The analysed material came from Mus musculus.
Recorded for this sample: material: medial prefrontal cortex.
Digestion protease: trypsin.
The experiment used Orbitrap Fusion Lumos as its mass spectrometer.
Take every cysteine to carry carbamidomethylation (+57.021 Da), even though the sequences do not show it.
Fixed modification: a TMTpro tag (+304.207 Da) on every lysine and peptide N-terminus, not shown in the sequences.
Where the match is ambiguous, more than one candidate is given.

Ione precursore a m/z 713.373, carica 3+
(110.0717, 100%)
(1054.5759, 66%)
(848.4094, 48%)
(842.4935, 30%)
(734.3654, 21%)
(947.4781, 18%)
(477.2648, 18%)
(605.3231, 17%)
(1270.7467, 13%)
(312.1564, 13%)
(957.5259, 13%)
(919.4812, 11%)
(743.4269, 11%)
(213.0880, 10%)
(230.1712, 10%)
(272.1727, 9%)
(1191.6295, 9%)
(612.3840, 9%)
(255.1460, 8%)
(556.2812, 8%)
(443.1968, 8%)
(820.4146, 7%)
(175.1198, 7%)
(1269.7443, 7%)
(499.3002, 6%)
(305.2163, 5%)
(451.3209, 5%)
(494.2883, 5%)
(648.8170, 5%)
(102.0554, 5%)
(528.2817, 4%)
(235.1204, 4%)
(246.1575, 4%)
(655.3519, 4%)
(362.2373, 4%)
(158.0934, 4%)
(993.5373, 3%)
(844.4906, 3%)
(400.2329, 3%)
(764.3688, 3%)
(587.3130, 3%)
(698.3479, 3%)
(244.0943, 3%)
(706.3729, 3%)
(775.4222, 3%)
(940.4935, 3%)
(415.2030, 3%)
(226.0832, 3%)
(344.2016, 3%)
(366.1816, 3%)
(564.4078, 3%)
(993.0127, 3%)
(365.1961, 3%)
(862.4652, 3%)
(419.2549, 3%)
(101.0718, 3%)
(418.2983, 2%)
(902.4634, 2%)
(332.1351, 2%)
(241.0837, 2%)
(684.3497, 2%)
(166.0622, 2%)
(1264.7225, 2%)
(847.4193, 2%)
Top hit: GDQENVHPDVMLVQPR
Reliability: 99%
Competing matches: none close
Intensity explained: 83%; From protein: Importin subunit beta-1 (Kpnb1, P70168); Protein positions: 778-793; Measured neutral mass: 2137.097 Da; Residues whose order the peaks leave open: none
Assigned peaks: {"110.0717": "H immonium", "1054.5759": "y9", "848.4094": "b5", "842.4935": "y7", "734.3654": "b4", "947.4781": "b6", "477.2648": "b2", "605.3231": "b3", "312.1564": "internal PDV", "957.5259": "y8", "919.4812": "a6", "743.4269": "y6", "213.0880": "internal PD", "272.1727": "y2", "1191.6295": "y10", "612.3840": "y5", "255.1460": "y2-NH3", "556.2812": "internal PDVML", "443.1968": "internal PDVM", "820.4146": "b12++", "175.1198": "y1", "499.3002": "y4", "305.2163": "tag ion", "648.8170": "b9++", "102.0554": "E immonium", "235.1204": "internal HP", "655.3519": "internal PDVMLV", "362.2373": "b1", "158.0934": "y1-NH3", "400.2329": "y3", "587.3130": "b3-H2O", "698.3479": "b10++", "244.0943": "internal DQ", "706.3729": "a4", "940.4935": "y8-NH3", "344.2016": "internal VML", "101.0718": "Q immonium"}